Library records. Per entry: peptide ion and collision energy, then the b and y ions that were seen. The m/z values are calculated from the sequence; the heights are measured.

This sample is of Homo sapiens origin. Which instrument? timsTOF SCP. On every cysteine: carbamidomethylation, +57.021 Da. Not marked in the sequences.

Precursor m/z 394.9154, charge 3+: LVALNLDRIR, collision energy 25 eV
```
336.711=0.24 y5(2+)
393.733=0.42 y6(2+)
397.281=0.10 b4
444.304=0.35 y3
450.275=0.29 y7(2+)
485.793=1.00 y8(2+)
535.327=0.34 y9(2+)
624.408=0.19 b6
786.458=0.24 y6
```

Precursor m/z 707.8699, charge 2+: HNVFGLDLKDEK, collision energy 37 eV
```
351.178=1.00 b3
498.246=0.56 b4
632.361=0.49 y5
917.494=0.63 y8
1064.562=0.22 y9
1277.674=0.39 y11
```

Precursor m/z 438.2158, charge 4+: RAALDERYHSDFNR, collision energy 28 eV
```
228.146=0.43 b2
289.162=0.39 y2
299.183=0.85 b3
388.178=0.72 y6(2+)
406.722=0.88 b7(2+)
436.230=0.71 y3
527.294=0.65 b5
551.257=0.73 y4
556.783=0.58 b9(2+)
612.281=0.68 y9(2+)
638.289=0.70 y5
656.336=0.57 b6
657.813=1.00 b11(2+)
669.795=0.65 y10(2+)
775.348=0.86 y6
```

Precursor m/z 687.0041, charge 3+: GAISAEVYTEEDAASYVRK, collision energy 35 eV
```
242.150=0.72 b3
303.214=0.68 y2
329.182=0.62 b4
402.282=0.38 y3
455.243=0.92 y8(2+)
529.262=0.66 b6
565.346=0.64 y4
584.286=0.65 y10(2+)
634.810=0.72 y11(2+)
652.378=0.38 y5
716.341=0.79 y12(2+)
723.415=0.51 y6
765.875=1.00 y13(2+)
794.452=0.54 y7
830.397=0.57 y14(2+)
865.915=0.43 y15(2+)
909.431=0.40 y16(2+)
909.479=0.58 y8
965.973=0.97 y17(2+)
1038.521=0.31 y9
1268.612=0.22 y11
```

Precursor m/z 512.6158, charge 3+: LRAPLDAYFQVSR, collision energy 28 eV
```
270.192=0.87 b2
361.219=0.88 y3
369.219=1.00 b7(2+)
489.278=0.53 y4
551.366=0.80 b5
633.828=0.09 y11(2+)
636.346=0.73 y5
666.393=0.83 b6
681.364=0.54 b12(2+)
737.430=0.69 b7
799.410=0.10 y6
900.494=0.60 b8
```

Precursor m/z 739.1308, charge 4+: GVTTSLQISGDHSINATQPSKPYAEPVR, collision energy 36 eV
```
258.145=0.66 b3
371.240=0.39 y3
416.222=0.62 y7(2+)
480.269=0.32 y8(2+)
500.283=0.34 y4
571.320=0.48 y5
572.311=0.53 y10(2+)
687.367=0.39 b7
698.857=1.00 b14(2+)
755.878=0.59 b15(2+)
779.405=0.61 y14(2+)
800.451=0.52 b8
831.436=0.21 y7
835.947=0.05 y15(2+)
947.992=0.50 y17(2+)
959.531=0.42 y8
1005.506=0.73 y18(2+)
1034.016=0.52 y19(2+)
1046.563=0.26 y9
1143.616=0.49 y10
1271.674=0.29 y11
```

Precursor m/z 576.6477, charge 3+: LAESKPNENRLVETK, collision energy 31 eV
```
248.160=0.53 y2
314.171=0.57 b3
377.203=0.63 y3
476.271=0.74 y4
600.323=0.70 y10(2+)
664.370=0.43 y11(2+)
707.886=0.65 y12(2+)
740.394=0.50 b7
740.891=0.60 b13(2+)
772.407=1.00 y13(2+)
807.926=0.65 y14(2+)
988.542=0.65 y8
1139.580=0.57 b10
1199.638=0.38 y10
```

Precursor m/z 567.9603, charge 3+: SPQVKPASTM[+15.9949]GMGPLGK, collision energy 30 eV
```
313.151=0.54 b3
403.699=0.58 y8(2+)
412.219=0.67 b4
414.271=0.42 y4
448.745=0.53 b9(2+)
454.222=0.60 y9(2+)
471.293=0.67 y5
497.738=0.67 y10(2+)
522.263=0.44 b10(2+)
540.314=0.35 b5
550.774=0.49 b11(2+)
581.783=0.68 y12(2+)
602.333=0.56 y6
644.805=0.48 b13(2+)
645.831=0.40 y13(2+)
659.354=1.00 y7
693.331=0.10 b14(2+)
695.365=0.68 y14(2+)
708.404=0.65 b7
759.394=0.09 y15(2+)
778.384=0.22 b16(2+)
795.436=0.34 b8
806.390=0.51 y8
807.921=0.48 y16(2+)
896.484=0.61 b9
907.438=0.33 y9
1065.507=0.41 y11
1162.559=0.17 y12
1231.581=0.26 b12
```

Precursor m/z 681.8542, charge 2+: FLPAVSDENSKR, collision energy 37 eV
```
261.160=0.86 b2
358.213=0.48 b3
390.246=0.60 y3
429.250=0.37 b4
504.289=0.42 y4
528.318=0.62 b5
633.331=0.51 y5
730.377=0.80 b7
748.358=0.39 y6
835.390=0.99 y7
934.459=0.37 y8
1005.496=1.00 y9
1102.549=0.58 y10
```